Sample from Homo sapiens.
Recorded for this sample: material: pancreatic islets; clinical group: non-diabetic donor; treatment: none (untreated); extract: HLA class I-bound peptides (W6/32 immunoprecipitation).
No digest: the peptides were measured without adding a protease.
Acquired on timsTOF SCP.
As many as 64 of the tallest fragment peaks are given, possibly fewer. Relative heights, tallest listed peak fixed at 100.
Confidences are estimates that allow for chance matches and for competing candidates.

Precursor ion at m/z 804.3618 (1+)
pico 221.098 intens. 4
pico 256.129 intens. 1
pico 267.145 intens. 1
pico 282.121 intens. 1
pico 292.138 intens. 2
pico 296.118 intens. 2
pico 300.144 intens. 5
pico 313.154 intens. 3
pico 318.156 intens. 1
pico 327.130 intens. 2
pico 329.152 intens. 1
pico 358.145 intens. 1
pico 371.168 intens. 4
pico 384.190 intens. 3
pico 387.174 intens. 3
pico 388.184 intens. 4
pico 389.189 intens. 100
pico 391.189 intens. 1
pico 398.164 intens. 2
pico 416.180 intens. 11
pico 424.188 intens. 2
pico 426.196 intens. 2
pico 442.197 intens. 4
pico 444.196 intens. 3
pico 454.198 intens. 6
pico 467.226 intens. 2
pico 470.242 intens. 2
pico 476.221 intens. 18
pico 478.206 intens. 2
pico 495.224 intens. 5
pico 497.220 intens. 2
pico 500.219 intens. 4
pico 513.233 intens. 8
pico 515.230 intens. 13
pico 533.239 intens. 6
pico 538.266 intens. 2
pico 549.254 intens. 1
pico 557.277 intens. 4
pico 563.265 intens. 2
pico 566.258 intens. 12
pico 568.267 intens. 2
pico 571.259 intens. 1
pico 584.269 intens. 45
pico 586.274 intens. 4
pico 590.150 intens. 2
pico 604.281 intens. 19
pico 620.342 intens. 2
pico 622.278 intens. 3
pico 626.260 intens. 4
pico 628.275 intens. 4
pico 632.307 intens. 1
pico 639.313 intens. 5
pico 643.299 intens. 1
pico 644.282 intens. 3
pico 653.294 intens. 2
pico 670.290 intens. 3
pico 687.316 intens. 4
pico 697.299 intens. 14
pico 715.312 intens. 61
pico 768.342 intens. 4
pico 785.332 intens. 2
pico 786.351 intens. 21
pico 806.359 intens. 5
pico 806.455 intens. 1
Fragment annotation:
221.098 y(2)
292.138 y(3)
389.189 y(4)
476.221 y(5)
533.239 y(6)
604.281 y(7)
329.152 b(4)
416.180 b(5)
513.233 b(6)
584.269 b(7)
715.312 b(8)
515.230 y(6)-H2O
586.274 y(7)-H2O
398.164 b(5)-H2O
495.224 b(6)-H2O
566.258 b(7)-H2O
697.299 b(8)-H2O
388.184 a(5)
687.316 a(8)
786.351 prec-H2O
256.129 internal SPA
300.144 internal PAM
313.154 internal AGSP
387.174 internal SPAM
First choice: AEAGSPAMA [0.99]
Mods: none | Calculated mass: 803.3484 Da | Explained intensity: 78% | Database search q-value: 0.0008 | Protein match: Dual specificity protein phosphatase 1 (DUSP1, P28562) | Species: Homo sapiens | Neutral mass: 803.355 Da | Order taken from the database: A1-E2